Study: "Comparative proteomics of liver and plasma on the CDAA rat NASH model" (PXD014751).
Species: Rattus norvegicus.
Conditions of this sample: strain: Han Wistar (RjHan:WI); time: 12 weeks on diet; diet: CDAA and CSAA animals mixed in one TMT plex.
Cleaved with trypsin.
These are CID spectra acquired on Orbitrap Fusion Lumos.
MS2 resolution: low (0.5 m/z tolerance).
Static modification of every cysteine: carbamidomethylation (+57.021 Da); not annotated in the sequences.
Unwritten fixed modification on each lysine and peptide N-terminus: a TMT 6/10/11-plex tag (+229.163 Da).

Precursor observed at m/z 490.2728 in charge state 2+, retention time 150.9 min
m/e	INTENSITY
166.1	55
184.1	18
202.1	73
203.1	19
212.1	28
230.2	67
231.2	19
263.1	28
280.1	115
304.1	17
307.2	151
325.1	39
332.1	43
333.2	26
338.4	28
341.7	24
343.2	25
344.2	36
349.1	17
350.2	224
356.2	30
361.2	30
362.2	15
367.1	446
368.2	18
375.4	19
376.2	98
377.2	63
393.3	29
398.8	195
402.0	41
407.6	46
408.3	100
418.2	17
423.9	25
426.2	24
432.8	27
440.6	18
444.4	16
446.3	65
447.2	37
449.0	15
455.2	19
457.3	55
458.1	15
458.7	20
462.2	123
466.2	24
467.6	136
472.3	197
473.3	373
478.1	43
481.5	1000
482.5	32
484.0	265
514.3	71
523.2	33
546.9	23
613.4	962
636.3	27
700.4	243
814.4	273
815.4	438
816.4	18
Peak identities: 166.1 y1 +F, 280.1 y2 +N, 367.1 y3 +S, 466.2 y4 +V, 523.2 y5 +G, 636.3 y6 +I, 344.2 b1 +N, 457.3 b2 +I, 514.3 b3 +G, 613.4 b4 +V, 700.4 b5 +S, 814.4 b6 +N, 263.1 y2-NH3, 481.5 prec-H2O²⁺, 368.2 y3 13C, 458.1 b2 13C
Leading candidate: NIGVSNF
Assignment confidence: near certain
Alternatives: none
Precursor error: -2.7 ppm
Bond coverage: 6 of 6
Neutral mass: 978.531 Da
Residues the ladder does not order: none